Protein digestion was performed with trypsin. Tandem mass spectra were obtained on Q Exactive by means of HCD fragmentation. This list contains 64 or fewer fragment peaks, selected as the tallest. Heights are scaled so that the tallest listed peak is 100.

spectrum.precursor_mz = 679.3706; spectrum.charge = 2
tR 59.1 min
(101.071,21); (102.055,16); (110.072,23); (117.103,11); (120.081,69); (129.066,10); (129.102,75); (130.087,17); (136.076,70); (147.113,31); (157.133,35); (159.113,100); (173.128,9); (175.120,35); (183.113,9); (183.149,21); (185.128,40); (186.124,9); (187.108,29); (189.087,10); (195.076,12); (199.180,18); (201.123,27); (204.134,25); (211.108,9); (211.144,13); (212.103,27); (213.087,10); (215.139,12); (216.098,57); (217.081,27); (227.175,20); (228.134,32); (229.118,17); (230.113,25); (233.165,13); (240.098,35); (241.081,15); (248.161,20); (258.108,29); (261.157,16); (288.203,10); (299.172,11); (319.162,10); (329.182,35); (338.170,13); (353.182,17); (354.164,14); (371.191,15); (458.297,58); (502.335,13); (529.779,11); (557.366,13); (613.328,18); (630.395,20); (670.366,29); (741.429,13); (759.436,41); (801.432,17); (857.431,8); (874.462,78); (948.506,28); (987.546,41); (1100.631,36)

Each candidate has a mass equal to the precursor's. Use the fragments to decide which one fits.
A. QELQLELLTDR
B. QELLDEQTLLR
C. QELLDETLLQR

The peptide is QELLDEQTLLR (B).

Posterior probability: 99%
Assignments: a1 = 101.07, imm E = 102.06, y1 = 175.12, a2 = 230.11, b2-H2O = 240.10, b2-NH3 = 241.08, b2 = 258.11, y2 = 288.20, b3-H2O = 353.18, b3-NH3 = 354.16, b3 = 371.19, y4 = 502.34, y5 = 630.40, p-H2O 2+ = 670.37, y6-H2O = 741.43, y6 = 759.44, y7-NH3 = 857.43, y7 = 874.46, y8 = 987.55, y9 = 1100.63